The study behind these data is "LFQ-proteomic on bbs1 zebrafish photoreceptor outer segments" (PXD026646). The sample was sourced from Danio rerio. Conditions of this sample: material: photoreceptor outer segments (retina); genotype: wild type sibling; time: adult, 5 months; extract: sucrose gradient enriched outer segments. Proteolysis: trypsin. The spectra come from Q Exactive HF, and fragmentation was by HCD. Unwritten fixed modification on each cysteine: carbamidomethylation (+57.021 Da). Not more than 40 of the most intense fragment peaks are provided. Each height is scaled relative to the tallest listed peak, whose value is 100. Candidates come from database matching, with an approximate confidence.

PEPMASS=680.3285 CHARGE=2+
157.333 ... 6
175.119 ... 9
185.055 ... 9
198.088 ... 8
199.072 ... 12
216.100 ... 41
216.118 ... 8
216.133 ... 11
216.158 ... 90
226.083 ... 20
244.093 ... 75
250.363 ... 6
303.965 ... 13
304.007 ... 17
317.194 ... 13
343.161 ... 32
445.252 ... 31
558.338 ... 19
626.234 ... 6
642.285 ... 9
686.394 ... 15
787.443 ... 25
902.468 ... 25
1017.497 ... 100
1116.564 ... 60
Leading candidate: NEVDDTQIQAAR
Probability: 0.99
Also possible: none
Precursor error: -0.1 ppm
Share of listed intensity explained: 70%
Backbone bonds with an ion: 9 of 11
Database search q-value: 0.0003
Protein's organism: Danio rerio
Order not shown by the fragments: N1-E2
Interpreted peaks: 175.119: y1 | 216.100: a2 | 226.083: b2-H2O | 244.093: b2 | 317.194: y3 | 343.161: b3 | 445.252: y4 | 558.338: y5 | 686.394: y6 | 787.443: y7 | 902.468: y8 | 1017.497: y9 | 1116.564: y10